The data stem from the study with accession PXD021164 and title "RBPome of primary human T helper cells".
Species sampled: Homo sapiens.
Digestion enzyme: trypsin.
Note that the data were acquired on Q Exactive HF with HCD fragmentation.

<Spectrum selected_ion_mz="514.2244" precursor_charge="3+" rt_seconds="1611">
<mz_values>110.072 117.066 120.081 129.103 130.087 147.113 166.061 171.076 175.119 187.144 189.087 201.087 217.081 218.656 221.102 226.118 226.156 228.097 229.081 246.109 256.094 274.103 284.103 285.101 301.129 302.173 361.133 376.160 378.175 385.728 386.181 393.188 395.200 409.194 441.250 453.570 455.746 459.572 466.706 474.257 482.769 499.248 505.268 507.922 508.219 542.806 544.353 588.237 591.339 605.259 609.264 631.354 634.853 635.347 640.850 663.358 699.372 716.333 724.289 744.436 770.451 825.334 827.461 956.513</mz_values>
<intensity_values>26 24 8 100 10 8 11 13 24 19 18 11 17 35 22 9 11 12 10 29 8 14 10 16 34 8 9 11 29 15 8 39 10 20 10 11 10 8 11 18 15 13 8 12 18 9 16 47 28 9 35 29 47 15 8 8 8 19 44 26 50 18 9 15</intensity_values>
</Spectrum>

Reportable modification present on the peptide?
Yes. To be listed: dioxidation on W11.

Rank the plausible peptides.
NRDSDKTDTDW(diox)R (confidence 90%)

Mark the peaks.
* 175.119 = y1
* 376.160 = y2-NH3
* 386.181 = b3
* 393.188 = y2
* 409.194 = b7^2
* 466.706 = b8^2
* 508.219 = y3
* 588.237 = b5
* 609.264 = y4
* 716.333 = b6
* 724.289 = y5
* 825.334 = y6

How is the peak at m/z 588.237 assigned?
The ion at m/z 588.237 is b5, corresponding to the first 5 residues (NRDSD), charge 1+.

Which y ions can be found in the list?
y1, y2, y3, y4, y5 and y6.

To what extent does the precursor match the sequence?
Calc. m/z 514.2256, error -2.3 ppm.

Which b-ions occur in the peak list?
b3, b5, b6, b7 and b8.